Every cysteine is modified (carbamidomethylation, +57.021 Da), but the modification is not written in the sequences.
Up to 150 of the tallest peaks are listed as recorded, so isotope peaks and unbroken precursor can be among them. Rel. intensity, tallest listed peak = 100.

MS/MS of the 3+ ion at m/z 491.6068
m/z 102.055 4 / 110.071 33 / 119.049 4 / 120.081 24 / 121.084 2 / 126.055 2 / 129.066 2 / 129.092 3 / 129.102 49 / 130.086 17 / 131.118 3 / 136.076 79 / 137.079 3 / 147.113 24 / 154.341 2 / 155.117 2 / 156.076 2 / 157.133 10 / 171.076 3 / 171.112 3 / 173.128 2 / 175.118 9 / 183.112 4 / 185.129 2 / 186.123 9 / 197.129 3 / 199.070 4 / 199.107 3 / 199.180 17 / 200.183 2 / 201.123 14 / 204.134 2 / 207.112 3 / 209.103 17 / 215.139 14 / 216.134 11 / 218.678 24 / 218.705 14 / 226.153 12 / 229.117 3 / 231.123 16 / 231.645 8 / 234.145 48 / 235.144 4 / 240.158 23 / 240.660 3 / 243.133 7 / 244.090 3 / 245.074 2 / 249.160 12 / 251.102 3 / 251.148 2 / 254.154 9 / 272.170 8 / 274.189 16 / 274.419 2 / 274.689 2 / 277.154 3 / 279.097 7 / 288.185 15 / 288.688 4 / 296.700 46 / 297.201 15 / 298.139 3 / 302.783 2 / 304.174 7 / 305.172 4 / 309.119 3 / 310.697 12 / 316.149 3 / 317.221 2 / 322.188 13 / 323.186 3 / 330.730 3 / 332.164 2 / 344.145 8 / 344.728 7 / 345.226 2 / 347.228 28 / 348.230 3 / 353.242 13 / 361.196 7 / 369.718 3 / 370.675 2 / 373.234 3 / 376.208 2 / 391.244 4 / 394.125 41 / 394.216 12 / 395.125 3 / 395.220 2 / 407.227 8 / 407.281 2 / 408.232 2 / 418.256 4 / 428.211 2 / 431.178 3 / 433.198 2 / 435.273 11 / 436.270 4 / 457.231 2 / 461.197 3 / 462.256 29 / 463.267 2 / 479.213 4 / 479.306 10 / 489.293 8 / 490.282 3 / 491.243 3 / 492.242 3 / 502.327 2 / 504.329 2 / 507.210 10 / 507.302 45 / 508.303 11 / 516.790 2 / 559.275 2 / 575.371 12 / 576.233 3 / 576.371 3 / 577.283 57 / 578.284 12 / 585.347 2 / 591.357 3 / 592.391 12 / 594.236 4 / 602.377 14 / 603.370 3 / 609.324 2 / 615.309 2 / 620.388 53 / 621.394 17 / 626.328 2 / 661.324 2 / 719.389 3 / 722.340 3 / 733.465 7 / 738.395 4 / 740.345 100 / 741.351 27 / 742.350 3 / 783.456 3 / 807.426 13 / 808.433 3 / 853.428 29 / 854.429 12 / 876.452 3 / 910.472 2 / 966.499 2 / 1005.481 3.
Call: GKHALIIYDDLSK
Confidence: 99%
Not ruled out: none
Mods: none
Elemental formula: C67H109N17O20
Calculated monoisotopic mass: 1471.8035 Da
Precursor mass error: -3.3 ppm
Intensity explained: 65%
Cleavages seen: 11 of 12
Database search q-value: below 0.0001
Protein match: ATP synthase subunit alpha, mitochondrial (blw, P35381)
Protein positions: 303-315
Species: Drosophila melanogaster
Precursor neutral mass: 1471.799 Da
Order taken from the database: G1-K2
Marked peaks: 147.113 (y1) | 234.145 (y2) | 347.228 (y3) | 462.256 (y4) | 577.283 (y5) | 740.345 (y6) | 370.675 (y6++) | 853.428 (y7) | 186.123 (b2) | 323.186 (b3) | 394.216 (b4) | 507.302 (b5) | 254.154 (b5++) | 620.388 (b6) | 310.697 (b6++) | 733.465 (b7) | 129.102 (y1-H2O) | 130.086 (y1-NH3) | 216.134 (y2-H2O) | 559.275 (y5-H2O) | 722.340 (y6-H2O) | 305.172 (b3-H2O) | 376.208 (b4-H2O) | 489.293 (b5-H2O) | 602.377 (b6-H2O) | 479.306 (a5) | 592.391 (a6) | 157.133 (internal-AL-CO) | 173.128 (internal-LS-CO) | 183.112 (internal-LS-H2O) | 185.129 (internal-AL) | 201.123 (internal-LS) | 209.103 (internal-HA) | 229.117 (internal-DL) | 249.160 (internal-IY-CO) | 251.102 (internal-YD-CO) | 277.154 (internal-IY) | 279.097 (internal-YD) | 298.139 (internal-DLS-H2O) | 316.149 (internal-DLS) | 322.188 (internal-HAL) | 344.145 (internal-DDL) | 394.125 (internal-YDD) | 431.178 (internal-DDLS) | 435.273 (internal-HALI) | 507.210 (internal-IYDD) | 110.071 (immonium H) | 136.076 (immonium Y) | 137.079 (immonium Y isotope) | 348.230 (y3 isotope) | 395.125 (internal-YDD isotope) | 395.220 (b4 isotope) | 508.303 (b5 isotope) | 578.284 (y5 isotope) | 621.394 (b6 isotope) | 741.351 (y6 isotope) | 742.350 (y6 2nd isotope) | 854.429 (y7 isotope)

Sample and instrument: The biological source of the sample is Drosophila melanogaster. Dissected flight muscle (30 flies per sample) processed with iST kit (trypsin); peptides separated on 25 cm C18 nanoLC column, 100 min gradient; Q Exactive HF, data-dependent top-10 acquisition, label-free. Recorded for this sample: material: flight muscle. The protease here was trypsin. Fragmentation was carried out by HCD, with Q Exactive HF as the instrument.